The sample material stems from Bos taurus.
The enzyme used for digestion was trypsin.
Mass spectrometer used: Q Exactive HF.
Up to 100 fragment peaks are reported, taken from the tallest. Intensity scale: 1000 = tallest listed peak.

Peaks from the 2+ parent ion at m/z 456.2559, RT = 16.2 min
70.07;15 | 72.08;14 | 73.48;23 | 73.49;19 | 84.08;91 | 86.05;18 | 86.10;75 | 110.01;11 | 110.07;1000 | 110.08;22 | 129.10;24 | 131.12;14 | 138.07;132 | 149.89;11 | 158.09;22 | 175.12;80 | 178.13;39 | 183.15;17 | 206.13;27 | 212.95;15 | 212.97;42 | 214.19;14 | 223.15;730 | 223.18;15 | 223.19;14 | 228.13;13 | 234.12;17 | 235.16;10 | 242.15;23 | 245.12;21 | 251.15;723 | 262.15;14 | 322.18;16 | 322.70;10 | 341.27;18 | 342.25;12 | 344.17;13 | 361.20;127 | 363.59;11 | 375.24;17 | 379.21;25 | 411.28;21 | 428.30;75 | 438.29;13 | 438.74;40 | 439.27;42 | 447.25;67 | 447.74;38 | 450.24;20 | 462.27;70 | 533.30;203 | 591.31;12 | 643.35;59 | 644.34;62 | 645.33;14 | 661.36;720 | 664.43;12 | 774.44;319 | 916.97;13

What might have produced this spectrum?
HLQASLSR (prob. 99%)

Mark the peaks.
{"imm(H)": 110.07, "a2": 223.15, "b2": 251.15, "y6": 661.36, "y7": 774.44, "y5": 533.30, "b3-H2O": 361.20, "y1": 175.12, "imm(L/I)": 86.10, "y4": 462.27, "precursor-H2O 2+": 447.25, "y6-NH3": 644.34, "y6-H2O": 643.35, "precursor-NH3 2+": 447.74, "b3": 379.21, "int(LQ)": 242.15, "y1-NH3": 158.09, "y2-NH3": 245.12, "y3": 375.24, "y6-H2O 2+": 322.18, "y2": 262.15}